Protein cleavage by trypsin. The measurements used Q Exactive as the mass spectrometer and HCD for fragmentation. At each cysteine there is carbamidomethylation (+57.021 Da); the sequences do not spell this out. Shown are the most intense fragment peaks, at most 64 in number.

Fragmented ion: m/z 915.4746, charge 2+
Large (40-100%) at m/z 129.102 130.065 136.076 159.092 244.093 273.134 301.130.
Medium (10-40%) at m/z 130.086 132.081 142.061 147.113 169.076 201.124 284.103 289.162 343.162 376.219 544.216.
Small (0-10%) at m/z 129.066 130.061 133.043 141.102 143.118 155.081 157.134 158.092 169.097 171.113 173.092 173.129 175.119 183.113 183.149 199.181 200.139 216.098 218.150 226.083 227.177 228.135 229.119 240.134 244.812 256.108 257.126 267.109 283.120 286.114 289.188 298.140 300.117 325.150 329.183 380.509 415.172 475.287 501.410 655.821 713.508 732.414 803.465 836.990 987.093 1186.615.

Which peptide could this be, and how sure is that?
NWNEVEAALTNLVSAAK (high)

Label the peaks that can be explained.
m/z 129.102: y1-H2O
m/z 301.130: b2
m/z 159.092: imm. W
m/z 273.134: a2
m/z 376.219: y4
m/z 284.103: b2-NH3
m/z 147.113: y1
m/z 544.216: b4
m/z 130.086: y1-NH3
m/z 201.124: y2-NH3
m/z 343.162: int(NEV)
m/z 218.150: y2
m/z 475.287: y5
m/z 325.150: int(NEV-H2O)
m/z 289.188: y3
m/z 415.172: b3
m/z 283.120: b2-H2O
m/z 803.465: y8
m/z 329.183: int(LTN)
m/z 200.139: y2-H2O

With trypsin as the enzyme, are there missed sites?
No, none.